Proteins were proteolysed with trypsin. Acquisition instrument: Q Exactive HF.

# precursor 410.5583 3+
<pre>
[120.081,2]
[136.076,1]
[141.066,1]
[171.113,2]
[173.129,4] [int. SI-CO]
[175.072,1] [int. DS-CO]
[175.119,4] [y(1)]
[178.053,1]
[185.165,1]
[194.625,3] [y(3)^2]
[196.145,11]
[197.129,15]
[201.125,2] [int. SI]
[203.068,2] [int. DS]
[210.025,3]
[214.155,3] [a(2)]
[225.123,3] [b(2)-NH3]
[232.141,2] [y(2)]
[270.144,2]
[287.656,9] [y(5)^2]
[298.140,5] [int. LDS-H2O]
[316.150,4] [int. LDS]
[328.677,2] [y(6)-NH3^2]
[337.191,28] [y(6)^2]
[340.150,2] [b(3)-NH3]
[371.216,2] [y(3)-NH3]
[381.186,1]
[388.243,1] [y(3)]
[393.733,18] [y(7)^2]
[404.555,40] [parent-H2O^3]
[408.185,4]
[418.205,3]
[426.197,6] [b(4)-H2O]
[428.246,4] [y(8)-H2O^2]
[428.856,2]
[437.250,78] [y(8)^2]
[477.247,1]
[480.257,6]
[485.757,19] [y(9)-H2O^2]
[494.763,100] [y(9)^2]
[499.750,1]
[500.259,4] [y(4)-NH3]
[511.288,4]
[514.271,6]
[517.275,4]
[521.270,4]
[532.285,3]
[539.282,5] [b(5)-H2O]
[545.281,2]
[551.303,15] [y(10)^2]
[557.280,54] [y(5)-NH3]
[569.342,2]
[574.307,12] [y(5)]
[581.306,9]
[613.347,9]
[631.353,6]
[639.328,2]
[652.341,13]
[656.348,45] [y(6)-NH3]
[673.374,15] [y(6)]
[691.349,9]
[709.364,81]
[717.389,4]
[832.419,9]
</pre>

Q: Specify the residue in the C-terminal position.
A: Arginine [R].

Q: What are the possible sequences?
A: QLDSIVGERGR
ID confidence: high, 99%